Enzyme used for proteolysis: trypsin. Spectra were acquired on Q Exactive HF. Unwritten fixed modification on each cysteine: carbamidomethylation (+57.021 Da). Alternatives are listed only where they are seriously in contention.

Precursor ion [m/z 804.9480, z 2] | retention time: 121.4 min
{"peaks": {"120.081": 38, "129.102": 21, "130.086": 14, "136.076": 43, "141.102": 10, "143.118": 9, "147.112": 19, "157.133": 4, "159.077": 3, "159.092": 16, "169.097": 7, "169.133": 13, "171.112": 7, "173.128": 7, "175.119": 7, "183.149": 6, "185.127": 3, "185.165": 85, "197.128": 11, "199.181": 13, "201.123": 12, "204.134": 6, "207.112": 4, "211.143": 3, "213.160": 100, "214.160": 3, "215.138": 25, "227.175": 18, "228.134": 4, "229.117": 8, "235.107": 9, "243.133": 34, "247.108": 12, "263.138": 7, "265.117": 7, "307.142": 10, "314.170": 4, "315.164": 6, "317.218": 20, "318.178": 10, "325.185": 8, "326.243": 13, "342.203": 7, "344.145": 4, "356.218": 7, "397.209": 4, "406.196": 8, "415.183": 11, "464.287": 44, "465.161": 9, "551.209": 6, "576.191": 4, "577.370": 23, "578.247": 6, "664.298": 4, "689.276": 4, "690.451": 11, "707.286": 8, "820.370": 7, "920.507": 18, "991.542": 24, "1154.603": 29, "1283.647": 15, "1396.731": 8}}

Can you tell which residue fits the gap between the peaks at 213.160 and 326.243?
The gap equals 113.083 and corresponds to leucine or isoleucine (L/I), which has a residue mass of 113.084.

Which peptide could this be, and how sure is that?
VLLEYADDIIFGLK [99%]

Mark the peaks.
147.112	y1+ +K
317.218	y3+ +GL
464.287	y4+ +F
577.370	y5+ +I
690.451	y6+ +I
920.507	y8+ +DD
991.542	y9+ +A
1154.603	y10+ +Y
1283.647	y11+ +E
1396.731	y12+ +L
213.160	b2+ +VL
326.243	b3+ +L
129.102	y1-H2O+
130.086	y1-NH3+
185.165	a2+
143.118	GL-CO internal
171.112	GL internal
199.181	LL-CO internal
201.123	DI-CO internal
207.112	YA-CO internal
215.138	LE-CO internal
227.175	LL internal
229.117	DI internal
235.107	YA internal
243.133	LE internal
318.178	IFG internal
342.203	DII internal
344.145	DDI internal
356.218	LLE internal
406.196	LEY internal
415.183	ADDI internal
465.161	YADD internal
120.081	Imm-F
136.076	Imm-Y

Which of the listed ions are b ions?
b2 and b3.

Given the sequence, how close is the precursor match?
m/z calculated: 804.9478. Resulting error: +0.2 ppm.

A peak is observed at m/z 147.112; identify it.
m/z 147.112 is assigned as y1+, that is, the last residue (K), charge 1+.

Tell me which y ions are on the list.
y1, y3, y4, y5, y6, y8, y9, y10, y11 and y12.